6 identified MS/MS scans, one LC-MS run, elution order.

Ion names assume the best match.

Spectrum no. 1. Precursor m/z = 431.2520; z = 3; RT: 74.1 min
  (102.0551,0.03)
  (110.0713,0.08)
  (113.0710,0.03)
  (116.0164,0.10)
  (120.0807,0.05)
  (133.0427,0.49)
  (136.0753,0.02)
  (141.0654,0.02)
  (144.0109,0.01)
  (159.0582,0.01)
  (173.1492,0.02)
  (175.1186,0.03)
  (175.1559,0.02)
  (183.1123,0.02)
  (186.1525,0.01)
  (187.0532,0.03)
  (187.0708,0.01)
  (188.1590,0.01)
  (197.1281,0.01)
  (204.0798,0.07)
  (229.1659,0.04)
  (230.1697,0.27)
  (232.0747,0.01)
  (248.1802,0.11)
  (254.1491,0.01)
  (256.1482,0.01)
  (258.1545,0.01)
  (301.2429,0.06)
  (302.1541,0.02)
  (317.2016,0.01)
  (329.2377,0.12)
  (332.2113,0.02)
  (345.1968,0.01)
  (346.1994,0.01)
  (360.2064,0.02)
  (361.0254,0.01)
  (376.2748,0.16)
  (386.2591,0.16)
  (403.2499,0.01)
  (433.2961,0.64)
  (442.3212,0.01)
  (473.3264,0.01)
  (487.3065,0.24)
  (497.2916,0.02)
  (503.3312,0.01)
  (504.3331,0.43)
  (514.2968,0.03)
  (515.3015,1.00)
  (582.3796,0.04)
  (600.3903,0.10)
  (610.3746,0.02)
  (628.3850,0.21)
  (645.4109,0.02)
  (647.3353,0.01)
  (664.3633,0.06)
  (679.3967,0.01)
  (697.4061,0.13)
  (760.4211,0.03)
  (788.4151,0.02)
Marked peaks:
- Imm-E, 102.06
- Imm-C(cam), 133.04
- int. GE, 187.07
- int. C(cam)A-28, 204.08
- intact tag, 230.17
- int. C(cam)A, 232.07
- a1, 301.24
- b1, 329.24
- y1, 376.27
- b2, 386.26
- y2, 433.30
- a3, 487.31
- b3-18, 497.29
- y3, 504.33
- b3, 515.30
- a4, 600.39
- b4-18, 610.37
- b4, 628.39
- y4-17, 647.34
- y4, 664.36
- y5-17, 760.42
- b5, 788.42
Rank 1: (tmt)-VGELC(cam)AGK(tmt)
Confidence: near certain
Matched intensity: 80%

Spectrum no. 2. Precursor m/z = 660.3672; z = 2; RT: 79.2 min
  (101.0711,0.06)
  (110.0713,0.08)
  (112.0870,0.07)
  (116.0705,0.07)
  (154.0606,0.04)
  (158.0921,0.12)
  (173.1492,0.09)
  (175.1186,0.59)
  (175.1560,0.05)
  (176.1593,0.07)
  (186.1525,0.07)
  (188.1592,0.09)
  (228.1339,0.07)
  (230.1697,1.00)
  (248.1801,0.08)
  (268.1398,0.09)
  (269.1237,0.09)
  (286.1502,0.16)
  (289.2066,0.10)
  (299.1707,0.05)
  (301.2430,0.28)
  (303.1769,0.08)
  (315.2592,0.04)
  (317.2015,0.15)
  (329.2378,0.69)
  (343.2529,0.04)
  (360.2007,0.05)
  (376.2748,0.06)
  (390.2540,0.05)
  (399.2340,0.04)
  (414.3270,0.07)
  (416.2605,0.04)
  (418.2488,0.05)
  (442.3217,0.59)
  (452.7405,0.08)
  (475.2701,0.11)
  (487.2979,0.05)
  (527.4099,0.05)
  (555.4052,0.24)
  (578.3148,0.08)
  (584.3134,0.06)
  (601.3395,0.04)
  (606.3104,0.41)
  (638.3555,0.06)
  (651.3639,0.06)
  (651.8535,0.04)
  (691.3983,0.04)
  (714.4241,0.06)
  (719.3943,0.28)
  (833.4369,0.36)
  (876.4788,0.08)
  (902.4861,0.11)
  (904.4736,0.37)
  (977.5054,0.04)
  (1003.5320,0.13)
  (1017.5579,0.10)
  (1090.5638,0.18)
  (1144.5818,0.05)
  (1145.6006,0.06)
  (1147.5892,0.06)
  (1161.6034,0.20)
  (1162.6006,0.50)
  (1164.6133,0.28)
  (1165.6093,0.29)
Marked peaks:
- Imm-Q, 101.07
- Imm-R-17, 112.09
- y1-17, 158.09
- y1, 175.12
- intact tag, 230.17
- y2-17, 286.15
- a1, 289.21
- int. LNA, 299.17
- y2, 303.18
- b1, 317.20
- a2, 390.25
- y3-17, 399.23
- y3, 416.26
- b2, 418.25
- b3, 475.27
- y4, 487.30
- a4, 578.31
- y5-17, 584.31
- y5, 601.34
- b4, 606.31
- precursor-18^2+, 651.36
- precursor-17^2+, 651.85
- a5, 691.40
- y6, 714.42
- b5, 719.39
- b6, 833.44
- a7, 876.48
- y8, 902.49
- b7, 904.47
- y9, 1003.53
- b8, 1017.56
Rank 1: (tmt)-STGMLNAIQR
Confidence: near certain
Matched intensity: 51%

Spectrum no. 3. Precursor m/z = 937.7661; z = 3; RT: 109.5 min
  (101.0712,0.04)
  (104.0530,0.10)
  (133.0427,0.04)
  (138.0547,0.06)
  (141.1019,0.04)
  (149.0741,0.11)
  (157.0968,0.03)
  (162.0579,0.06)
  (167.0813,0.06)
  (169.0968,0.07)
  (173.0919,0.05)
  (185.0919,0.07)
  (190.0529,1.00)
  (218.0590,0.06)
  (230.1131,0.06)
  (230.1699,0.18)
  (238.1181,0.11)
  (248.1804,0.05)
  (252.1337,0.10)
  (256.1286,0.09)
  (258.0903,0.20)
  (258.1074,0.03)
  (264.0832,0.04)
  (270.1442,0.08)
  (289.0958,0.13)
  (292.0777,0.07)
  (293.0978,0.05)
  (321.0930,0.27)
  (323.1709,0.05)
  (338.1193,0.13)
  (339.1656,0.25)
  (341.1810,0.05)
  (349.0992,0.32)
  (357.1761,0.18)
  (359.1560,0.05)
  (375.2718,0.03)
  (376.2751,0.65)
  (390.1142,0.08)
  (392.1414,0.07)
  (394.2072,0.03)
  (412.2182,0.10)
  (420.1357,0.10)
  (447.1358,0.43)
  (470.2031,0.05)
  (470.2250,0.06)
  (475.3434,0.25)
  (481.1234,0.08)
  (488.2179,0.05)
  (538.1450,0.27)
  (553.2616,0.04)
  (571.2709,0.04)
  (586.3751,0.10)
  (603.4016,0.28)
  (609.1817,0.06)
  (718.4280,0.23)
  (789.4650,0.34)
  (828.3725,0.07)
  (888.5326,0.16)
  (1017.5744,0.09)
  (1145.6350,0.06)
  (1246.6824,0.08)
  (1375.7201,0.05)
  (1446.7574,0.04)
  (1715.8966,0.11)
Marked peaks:
- Imm-Q, 101.07
- Imm-M, 104.05
- Imm-C(cam), 133.04
- int. AP-28, 141.10
- int. PS-28, 157.10
- a1, 162.06
- int. PS-18, 167.08
- int. AP, 169.10
- int. AT, 173.09
- int. PS, 185.09
- b1, 190.05
- int. C(cam)G, 218.06
- int. TQ, 230.11
- intact tag, 230.17
- int. APS-18, 238.12
- int. PAT-18, 252.13
- int. APS, 256.13
- int. QE, 258.11
- int. MC(cam)-28, 264.08
- int. PAT, 270.14
- int. C(cam)GA, 289.10
- int. MC(cam), 292.08
- a2, 293.10
- b2, 321.09
- int. QEV-18, 339.17
- int. PATA, 341.18
- int. MC(cam)G, 349.10
- int. QEV, 357.18
- int. ETQ, 359.16
- y1, 376.28
- int. MC(cam)GA, 420.14
- int. PATAE, 470.23
- y2, 475.34
- b3, 481.12
- int. PSATM, 488.22
- b4, 538.15
- int. PATAET, 571.27
- y3-17, 586.38
- y3, 603.40
- b5, 609.18
- y4, 718.43
- y5, 789.47
- y6, 888.53
- y7, 1017.57
- y8, 1145.64
- y9, 1246.68
- y10, 1375.72
- y11, 1446.76
- y14, 1715.90
Rank 1: (ac)-M(ox)MC(cam)GAPSATMPATAETQEVADQVK(tmt)
Confidence: very likely
Matched intensity: 82%

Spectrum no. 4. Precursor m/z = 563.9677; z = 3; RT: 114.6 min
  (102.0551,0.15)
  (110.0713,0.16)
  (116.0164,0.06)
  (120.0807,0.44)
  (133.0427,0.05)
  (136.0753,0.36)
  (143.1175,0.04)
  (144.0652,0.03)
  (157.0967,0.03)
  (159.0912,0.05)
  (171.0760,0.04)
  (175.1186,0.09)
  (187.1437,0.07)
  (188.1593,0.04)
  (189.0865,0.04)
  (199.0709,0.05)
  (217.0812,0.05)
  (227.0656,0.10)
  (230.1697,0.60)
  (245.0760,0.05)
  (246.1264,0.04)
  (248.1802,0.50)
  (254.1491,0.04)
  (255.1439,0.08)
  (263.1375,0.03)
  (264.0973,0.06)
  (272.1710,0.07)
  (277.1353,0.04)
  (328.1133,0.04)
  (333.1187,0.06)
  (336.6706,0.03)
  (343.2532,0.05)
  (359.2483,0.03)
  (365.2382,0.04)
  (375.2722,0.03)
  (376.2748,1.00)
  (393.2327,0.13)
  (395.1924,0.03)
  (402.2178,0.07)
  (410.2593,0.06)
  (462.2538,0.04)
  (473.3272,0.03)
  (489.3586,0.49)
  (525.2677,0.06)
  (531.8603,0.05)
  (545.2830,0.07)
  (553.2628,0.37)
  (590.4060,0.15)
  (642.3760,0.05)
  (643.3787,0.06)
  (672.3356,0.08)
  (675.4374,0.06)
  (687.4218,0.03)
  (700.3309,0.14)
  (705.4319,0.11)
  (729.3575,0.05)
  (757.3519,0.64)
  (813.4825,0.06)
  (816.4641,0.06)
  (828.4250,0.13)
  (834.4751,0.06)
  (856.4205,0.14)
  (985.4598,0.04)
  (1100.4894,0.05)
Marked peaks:
- Imm-E, 102.06
- Imm-F, 120.08
- Imm-C(cam), 133.04
- Imm-Y, 136.08
- int. GV, 157.10
- int. DT-28, 189.09
- int. DT-18, 199.07
- int. DT, 217.08
- int. ED-18, 227.07
- intact tag, 230.17
- int. ED, 245.08
- y1-17, 359.25
- a1, 365.24
- y1, 376.27
- b1, 393.23
- y2, 489.36
- a2, 525.27
- b2, 553.26
- y3, 590.41
- a3, 672.34
- y4-18, 687.42
- b3, 700.33
- y4, 705.43
- a4, 729.36
- b4, 757.35
- y5-18, 816.46
- a5, 828.43
- y5, 834.48
- b5, 856.42
- b6, 985.46
- b7, 1100.49
Rank 1: (tmt)-YC(cam)FGVEDTLK(tmt)
Confidence: near certain
Matched intensity: 72%

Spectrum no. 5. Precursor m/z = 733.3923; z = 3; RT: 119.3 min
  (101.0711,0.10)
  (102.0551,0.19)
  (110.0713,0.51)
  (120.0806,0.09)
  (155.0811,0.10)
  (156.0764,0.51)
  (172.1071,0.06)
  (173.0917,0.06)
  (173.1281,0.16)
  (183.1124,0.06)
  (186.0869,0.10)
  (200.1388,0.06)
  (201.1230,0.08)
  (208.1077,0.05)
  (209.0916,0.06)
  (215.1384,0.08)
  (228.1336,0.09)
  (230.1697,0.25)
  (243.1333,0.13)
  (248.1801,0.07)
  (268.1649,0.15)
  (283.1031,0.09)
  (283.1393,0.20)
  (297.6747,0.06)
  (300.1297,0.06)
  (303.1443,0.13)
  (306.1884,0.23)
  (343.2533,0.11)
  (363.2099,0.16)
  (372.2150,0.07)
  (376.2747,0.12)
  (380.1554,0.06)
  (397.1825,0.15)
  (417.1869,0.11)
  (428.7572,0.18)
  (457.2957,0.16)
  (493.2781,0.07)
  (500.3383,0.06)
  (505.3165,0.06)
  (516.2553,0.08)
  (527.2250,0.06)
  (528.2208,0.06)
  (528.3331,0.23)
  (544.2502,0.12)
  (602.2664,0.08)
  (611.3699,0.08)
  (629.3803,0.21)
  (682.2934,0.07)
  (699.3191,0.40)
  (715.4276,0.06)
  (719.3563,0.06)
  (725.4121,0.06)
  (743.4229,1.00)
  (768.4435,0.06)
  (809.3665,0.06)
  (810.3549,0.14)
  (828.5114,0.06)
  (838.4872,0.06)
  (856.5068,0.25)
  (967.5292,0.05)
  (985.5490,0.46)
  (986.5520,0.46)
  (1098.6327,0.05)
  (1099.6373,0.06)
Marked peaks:
- Imm-E, 102.06
- Imm-H, 110.07
- intact tag, 230.17
- y1, 376.27
- y2, 505.32
- b5, 719.36
- b6-64, 768.44
- y5, 838.49
- y6, 967.53
Rank 1: (tmt)-GGDLM(ox)LVHYEGYLEK(tmt)
Confidence: very likely
Matched intensity: 15%

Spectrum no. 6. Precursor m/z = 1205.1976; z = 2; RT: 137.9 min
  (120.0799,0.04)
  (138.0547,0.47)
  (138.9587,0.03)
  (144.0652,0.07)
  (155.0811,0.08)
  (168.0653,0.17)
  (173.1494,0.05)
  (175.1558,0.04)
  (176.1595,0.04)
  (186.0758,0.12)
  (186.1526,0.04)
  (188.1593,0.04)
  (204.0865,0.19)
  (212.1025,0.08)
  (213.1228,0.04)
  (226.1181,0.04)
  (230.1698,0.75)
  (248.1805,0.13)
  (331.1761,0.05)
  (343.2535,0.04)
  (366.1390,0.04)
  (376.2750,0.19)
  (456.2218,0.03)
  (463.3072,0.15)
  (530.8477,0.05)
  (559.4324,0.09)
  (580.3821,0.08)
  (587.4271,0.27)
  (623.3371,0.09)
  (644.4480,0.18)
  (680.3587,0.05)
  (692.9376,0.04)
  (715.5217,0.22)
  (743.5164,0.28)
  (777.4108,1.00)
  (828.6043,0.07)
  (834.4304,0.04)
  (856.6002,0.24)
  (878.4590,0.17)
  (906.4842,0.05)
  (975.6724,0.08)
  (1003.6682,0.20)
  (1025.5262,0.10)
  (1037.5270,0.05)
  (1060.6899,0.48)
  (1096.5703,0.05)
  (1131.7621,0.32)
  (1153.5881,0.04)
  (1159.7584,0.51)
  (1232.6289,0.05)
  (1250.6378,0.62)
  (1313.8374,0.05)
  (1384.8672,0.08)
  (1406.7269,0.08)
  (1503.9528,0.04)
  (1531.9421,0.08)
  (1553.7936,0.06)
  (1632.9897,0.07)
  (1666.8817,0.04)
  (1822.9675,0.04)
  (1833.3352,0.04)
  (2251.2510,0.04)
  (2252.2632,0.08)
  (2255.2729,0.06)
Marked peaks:
- Imm-F, 120.08
- int. PG, 155.08
- int. PGA, 226.12
- intact tag, 230.17
- y1, 376.28
- y2, 463.31
- a1, 559.43
- b1, 587.43
- y3, 623.34
- b2, 644.45
- y4, 680.36
- b10^2+, 692.94
- a3, 715.52
- b3, 743.52
- y5, 777.41
- a4, 828.60
- b4, 856.60
- y6, 878.46
- a5, 975.67
- b5, 1003.67
- y7, 1025.53
- b6, 1060.69
- y8, 1096.57
- a7, 1131.76
- y9, 1153.59
- b7, 1159.76
- y10-18, 1232.63
- y10, 1250.64
- b9, 1313.84
- b10, 1384.87
- y12, 1406.73
- b11, 1531.94
- y13, 1553.79
- b12, 1632.99
- y14, 1666.88
- y16, 1822.97
Rank 1: (tmt)-K(tmt)GVLFGVPGAFTPGC(cam)SK(tmt)
Confidence: near certain
Matched intensity: 76%

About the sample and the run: The sample under study is from Mus musculus. Recorded for this sample: material: primary lung fibroblasts; tmt channels: control, hypoosmotic, hyperosmotic, low temperature, high temperature (duplicates) mixed in one run. The protein sample was treated with trypsin for digestion. Instrument = Q Exactive; fragmentation = HCD.